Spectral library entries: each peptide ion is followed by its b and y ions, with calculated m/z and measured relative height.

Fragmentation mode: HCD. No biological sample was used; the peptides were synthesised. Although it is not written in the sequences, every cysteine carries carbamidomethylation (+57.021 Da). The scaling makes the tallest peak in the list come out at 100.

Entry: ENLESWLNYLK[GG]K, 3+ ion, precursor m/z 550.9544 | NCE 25
<pre>
147.1128[14%] <y1>
244.0928[15%] <b2>
333.2027[12%] <y4²⁺>
357.1768[7%] <b3>
389.2507[26%] <y2>
390.2242[21%] <y5²⁺>
446.7662[23%] <y6²⁺>
486.2195[6%] <b4>
502.3347[54%] <y3>
539.8058[23%] <y7²⁺>
573.2515[6%] <b5>
583.3218[63%] <y8²⁺>
647.8431[39%] <y9²⁺>
665.3981[50%] <y4>
704.3852[44%] <y10²⁺>
759.3308[18%] <b6>
779.4410[100%] <y5>
892.5251[32%] <y6>
986.4578[8%] <b8>
</pre>

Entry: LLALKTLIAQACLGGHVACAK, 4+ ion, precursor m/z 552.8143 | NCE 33
<pre>
147.1128[47%] <y1>
218.1499[11%] <y2>
227.1754[77%] <b2>
229.1199[7%] <y6³⁺>
298.2125[27%] <b3>
343.1761[6%] <y6²⁺>
378.1806[19%] <y3>
400.1976[27%] <y8²⁺>
449.2177[49%] <y4>
456.7396[29%] <y9²⁺>
536.7549[33%] <y10²⁺>
548.2861[26%] <y5>
572.2735[61%] <y11²⁺>
599.9869[26%] <y17³⁺>
636.3028[8%] <y12²⁺>
640.4392[27%] <b6>
661.3607[9%] <y19³⁺>
671.8214[51%] <y13²⁺>
685.3450[19%] <y6>
728.3634[31%] <y14²⁺>
742.3665[27%] <y7>
753.5233[30%] <b7>
799.3879[100%] <y8>
835.4293[17%] <y16²⁺>
866.6074[10%] <b8>
899.4767[18%] <y17²⁺>
912.4720[38%] <y9>
1072.5027[22%] <y10>
1143.5398[34%] <y11>
</pre>

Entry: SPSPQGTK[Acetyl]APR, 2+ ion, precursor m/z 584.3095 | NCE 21
<pre>
185.0921[14%] <b2>
272.1241[13%] <b3>
272.1717[9%] <y2>
343.2088[5%] <y3>
369.1768[1%] <b4>
400.2247[1%] <y7²⁺>
448.7511[100%] <y8²⁺>
492.2671[83%] <y9²⁺>
497.2354[6%] <b5>
513.3143[5%] <y4>
540.7935[11%] <y10²⁺>
554.2569[3%] <b6>
614.3621[3%] <y5>
655.3046[1%] <b7>
671.3835[14%] <y6>
799.4421[4%] <y7>
825.4101[2%] <b8>
896.4948[34%] <y8>
983.5269[16%] <y9>
</pre>

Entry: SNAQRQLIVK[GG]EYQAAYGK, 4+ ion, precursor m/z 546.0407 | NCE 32
<pre>
147.1128[37%] <y1>
202.0822[63%] <b2>
204.1343[74%] <y2>
273.1194[16%] <b3>
343.1725[12%] <b6²⁺>
367.1976[76%] <y3>
391.1963[16%] <y9³⁺>
399.7145[15%] <b7²⁺>
438.2347[53%] <y4>
456.2565[6%] <b8²⁺>
509.2718[100%] <y5>
557.2791[19%] <b5>
586.2908[43%] <y9²⁺>
594.3283[8%] <y14³⁺>
635.8250[58%] <y10²⁺>
637.3304[47%] <y6>
660.6935[8%] <y16³⁺>
685.3376[34%] <b6>
692.3670[10%] <y11²⁺>
798.4217[43%] <b7>
800.3937[64%] <y7>
872.4604[14%] <b14²⁺>
911.5057[12%] <b8>
929.4363[73%] <y8>
1010.5742[18%] <b9>
1171.5742[27%] <y9>
1270.6426[13%] <y10>
</pre>

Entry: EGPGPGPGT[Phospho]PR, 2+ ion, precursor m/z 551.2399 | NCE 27
<pre>
175.1190[2%] <y1>
187.0713[2%] <b2>
272.1717[49%] <y2>
304.1336[2%] <y5²⁺>
341.1456[7%] <b4>
381.1707[45%] <y7²⁺>
453.1857[2%] <y3>
458.2079[100%] <y9²⁺>
486.7186[13%] <y10²⁺>
495.2198[3%] <b6>
510.2072[2%] <y4>
607.2599[29%] <y5>
664.2814[13%] <y6>
761.3342[38%] <y7>
818.3557[11%] <y8>
915.4084[2%] <y9>
</pre>